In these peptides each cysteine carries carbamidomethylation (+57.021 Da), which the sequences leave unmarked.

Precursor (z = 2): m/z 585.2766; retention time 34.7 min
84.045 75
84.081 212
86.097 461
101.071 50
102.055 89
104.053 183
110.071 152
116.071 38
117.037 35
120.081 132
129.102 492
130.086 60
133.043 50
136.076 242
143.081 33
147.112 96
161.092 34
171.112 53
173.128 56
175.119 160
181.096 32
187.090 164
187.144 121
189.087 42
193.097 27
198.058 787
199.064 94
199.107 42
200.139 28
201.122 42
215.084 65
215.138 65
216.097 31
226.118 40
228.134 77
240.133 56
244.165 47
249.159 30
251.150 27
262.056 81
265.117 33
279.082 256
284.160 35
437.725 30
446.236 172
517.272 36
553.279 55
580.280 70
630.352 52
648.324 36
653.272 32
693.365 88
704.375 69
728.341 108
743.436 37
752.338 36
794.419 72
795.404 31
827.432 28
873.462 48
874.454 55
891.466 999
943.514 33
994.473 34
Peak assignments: y1 +R (175.119) | y4 +NYQ (580.280) | y5 +I (693.365) | y6 +T (794.419) | y7 +P (891.466) | y7²⁺ (446.236) | b2 +MM[+15.9949] (279.082) | y7-H2O (873.462) | y7-NH3²⁺ (437.725) | b2-CH4SO (215.084) | parent-CH4SO²⁺ (553.279) | internal PT-CO (171.112) | internal PT-H2O (181.096) | internal TI-CO (187.144) | internal PT (199.107) | internal IN-CO (200.139) | internal TI (215.138) | internal IN (228.134) | imm. Q-NH3 (84.045) | imm. L/I (86.097) | imm. Q (101.071) | imm. M (104.053) | imm. Y (136.076)
Sequence: MM[+15.9949]PTINYQR
Confidence in the match: 0.60
Also possible: M[+15.9949]MPTINYQR (prob. 0.35)
Protein: Catalase (A0A7M7QCG1) | Residues: 483-491

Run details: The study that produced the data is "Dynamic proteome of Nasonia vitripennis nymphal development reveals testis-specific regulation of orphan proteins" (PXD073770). The sample was taken from Nasonia vitripennis. Proteolysis was carried out with trypsin. MS instrument: Q Exactive HF.